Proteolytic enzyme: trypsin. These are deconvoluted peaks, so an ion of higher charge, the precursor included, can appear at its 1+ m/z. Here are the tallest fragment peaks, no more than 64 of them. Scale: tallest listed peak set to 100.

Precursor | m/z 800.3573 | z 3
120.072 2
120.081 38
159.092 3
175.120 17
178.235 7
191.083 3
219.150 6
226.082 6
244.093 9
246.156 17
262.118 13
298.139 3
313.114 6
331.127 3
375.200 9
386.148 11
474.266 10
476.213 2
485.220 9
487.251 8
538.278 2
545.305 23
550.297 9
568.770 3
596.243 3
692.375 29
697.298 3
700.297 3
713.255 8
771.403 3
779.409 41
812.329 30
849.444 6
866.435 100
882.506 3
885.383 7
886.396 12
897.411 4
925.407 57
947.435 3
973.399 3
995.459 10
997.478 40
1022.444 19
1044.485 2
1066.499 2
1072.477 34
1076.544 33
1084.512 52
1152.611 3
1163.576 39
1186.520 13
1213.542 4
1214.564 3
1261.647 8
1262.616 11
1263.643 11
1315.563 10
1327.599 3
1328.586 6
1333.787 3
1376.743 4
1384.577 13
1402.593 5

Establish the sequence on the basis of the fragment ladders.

Neutral precursor mass: 2398.050 Da, from m/z 800.3573 at charge 3+.

y series (read from the C-terminus; start 19.018, water plus a proton):
y1 175.120: +156.102 = R
y2 246.156: +71.036 = A
y3 375.200: +129.044 = E
y4 474.266: +99.066 = V
y5 545.305: +71.039 = A
y6 692.375: +147.070 = F
y7 779.409: +87.034 = S
y8 866.435: +87.026 = S
y9 997.478: +131.043 = M
y10 1084.512: +87.034 = S
y11 1213.542: +129.030 = E
y12 1327.599: +114.057 = N
What remains between the final y ion and the whole peptide (MH+)? 1071.46 = a gap (residues unknown)

We read the b series from the N-terminus, starting from a proton (1.007):
b? 485.220: +484.213 = a gap (residues unknown)
b? 697.298: +212.078 = a gap that may be D + P (this step gives no order)
b? 812.329: +115.031 = D
b? 925.407: +113.078 = L/I
b? 1072.477: +147.070 = F
b? 1186.520: +114.043 = N
b? 1315.563: +129.043 = E
b? 1402.593: +87.030 = S

The steps fix [gap 484.213][gap 212.078]DLFNESMSSFAVEAR, where a mass stands for residues that they leave open. L = Leu or Ile.

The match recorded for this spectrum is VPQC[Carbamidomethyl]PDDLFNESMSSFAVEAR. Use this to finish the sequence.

484.213 = VPQC[Carbamidomethyl] (calculated 484.210)
212.078 = PD (calculated 212.080)
Total: 2398.057 Da calculated, 2398.050 Da from the precursor.

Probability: 99%
Assigned peaks:
immonium F 120.08
y1 175.12
int. NE-H2O 226.08
int. NE 244.09
y2 246.16
int. FN 262.12
int. NES-H2O 313.11
int. NES 331.13
y3 375.20
int. PQC[Carbamidomethyl] 386.15
y4 474.27
b4 485.22
y5 545.31
y6 692.38
b6 697.30
int. PQC[Carbamidomethyl]PDD 713.26
y7 779.41
b7 812.33
y8 866.44
a8 897.41
b8 925.41
y9 997.48
a9 1044.49
y10-H2O 1066.50
b9 1072.48
y10 1084.51
b10 1186.52
y11 1213.54
b11 1315.56
y12 1327.60
b12-H2O 1384.58
b12 1402.59